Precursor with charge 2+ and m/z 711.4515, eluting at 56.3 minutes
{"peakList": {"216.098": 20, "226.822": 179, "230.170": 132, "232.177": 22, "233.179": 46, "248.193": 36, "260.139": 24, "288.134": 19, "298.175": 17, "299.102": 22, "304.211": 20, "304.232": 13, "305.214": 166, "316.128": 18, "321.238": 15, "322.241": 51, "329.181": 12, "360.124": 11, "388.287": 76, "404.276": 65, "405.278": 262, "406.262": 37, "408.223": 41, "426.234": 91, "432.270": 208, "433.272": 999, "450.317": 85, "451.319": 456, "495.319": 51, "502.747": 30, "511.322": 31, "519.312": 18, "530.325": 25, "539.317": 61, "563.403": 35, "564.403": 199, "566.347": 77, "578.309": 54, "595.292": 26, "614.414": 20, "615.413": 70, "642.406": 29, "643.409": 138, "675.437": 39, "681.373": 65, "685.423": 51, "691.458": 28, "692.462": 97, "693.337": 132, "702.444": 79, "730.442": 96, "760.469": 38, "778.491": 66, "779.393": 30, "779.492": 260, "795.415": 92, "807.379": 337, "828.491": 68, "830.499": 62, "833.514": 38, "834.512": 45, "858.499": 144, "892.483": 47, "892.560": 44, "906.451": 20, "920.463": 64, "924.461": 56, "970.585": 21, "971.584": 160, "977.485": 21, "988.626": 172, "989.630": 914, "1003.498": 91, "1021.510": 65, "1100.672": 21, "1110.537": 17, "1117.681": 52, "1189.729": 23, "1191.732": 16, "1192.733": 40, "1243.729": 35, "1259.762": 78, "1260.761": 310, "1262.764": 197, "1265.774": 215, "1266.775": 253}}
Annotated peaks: 433.272 b1 | 989.630 y6 | 451.319 y1 | 405.278 a1 | 779.492 y4 | 564.403 y2 | 305.214 whole tag | 971.584 b6 | 858.499 b5 | 643.409 b3 | 692.462 y3 | 730.442 b4 | 426.234 int(PLSQ) | 702.444 prec-H2O++ | 615.413 a3 | 830.499 a5 | 539.317 int(PLSQI) | 495.319 y6++ | 675.437 y3-NH3 | 530.325 b2 | 216.098 int(SQ) | 298.175 int(PLS) | 329.181 int(LSQ)
Candidates, best first:
  [TMTpro]-QPLSQIK[TMTpro] [99%]
Calculated monoisotopic mass: 1420.8899 Da | Error: -1.0 ppm | Intensity explained: 51% | Bonds covered: 6 of 6 | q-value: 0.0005 | Species: Bdellovibrio bacteriovorus | Precursor neutral mass: 1420.888 Da | Order not fixed by the main ion series: none
Probably co-isolated: [TMTpro]-TGDDNITWENDDK[TMTpro], 3+, precursor 711.02. Ions: 566.347 y2 | 578.309 b3 | 681.373 y3 | 693.337 b4 | 795.415 y4 | 807.379 b5 | 920.463 b6 | 924.461 y5 | 1021.510 b7 | 1110.537 y6

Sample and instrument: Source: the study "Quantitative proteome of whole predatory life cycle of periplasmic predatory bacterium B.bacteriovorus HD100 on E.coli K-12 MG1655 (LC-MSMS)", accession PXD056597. The sample derives from Bdellovibrio bacteriovorus HD100. Experimental condition: strain: HD100 and K-12 MG1655; material: cell pellet; genotype: wild type; medium: Ca/HEPES buffer. Enzyme used for proteolysis: trypsin. These spectra were measured on Orbitrap Fusion Lumos.